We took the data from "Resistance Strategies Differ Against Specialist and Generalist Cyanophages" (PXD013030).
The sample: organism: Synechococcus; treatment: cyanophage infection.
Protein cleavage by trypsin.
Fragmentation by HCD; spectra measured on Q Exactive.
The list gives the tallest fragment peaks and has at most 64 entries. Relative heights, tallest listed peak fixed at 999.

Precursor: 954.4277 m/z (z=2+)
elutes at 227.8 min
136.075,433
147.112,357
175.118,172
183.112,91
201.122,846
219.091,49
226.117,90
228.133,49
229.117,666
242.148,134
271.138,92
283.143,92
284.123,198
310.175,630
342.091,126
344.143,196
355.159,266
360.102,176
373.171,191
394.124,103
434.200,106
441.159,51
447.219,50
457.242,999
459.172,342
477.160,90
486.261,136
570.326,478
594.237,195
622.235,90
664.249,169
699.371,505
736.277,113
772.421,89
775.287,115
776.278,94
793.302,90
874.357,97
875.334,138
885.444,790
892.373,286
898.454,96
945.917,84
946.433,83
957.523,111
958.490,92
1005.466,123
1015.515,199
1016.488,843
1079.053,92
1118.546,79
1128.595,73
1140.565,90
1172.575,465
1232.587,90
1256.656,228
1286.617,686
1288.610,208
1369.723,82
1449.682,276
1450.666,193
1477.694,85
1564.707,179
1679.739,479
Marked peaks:
Y immonium 136.075
y1 147.112
a2 201.122
b2 229.117
int. NK(fo) 271.138
y2 310.175
int. EDD-H2O 342.091
b3 344.143
int. EDD 360.102
int. DDY 394.124
int. YNK(fo) 434.200
b4-H2O 441.159
y3 457.242
b4 459.172
y4 570.326
a5 594.237
b5 622.235
y5 699.371
b6 736.277
b7-H2O 874.357
b7-NH3 875.334
y6 885.444
prec-NH3++ 945.917
y7 1016.488
y8 1172.575
y9 1286.617
y10 1449.682
y11 1564.707
y12 1679.739
Peptide: VEDDYNK(fo)MWEIFYK
Confidence in the match: 90%
Modified residues: formylation on K7 | Chemical formula: C89H122N18O27S | Monoisotopic mass: 1906.8448 Da | Mass error: -2.0 ppm | Bonds covered: 12 of 13 | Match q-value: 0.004 | Order not fixed by the main ion series: V1-E2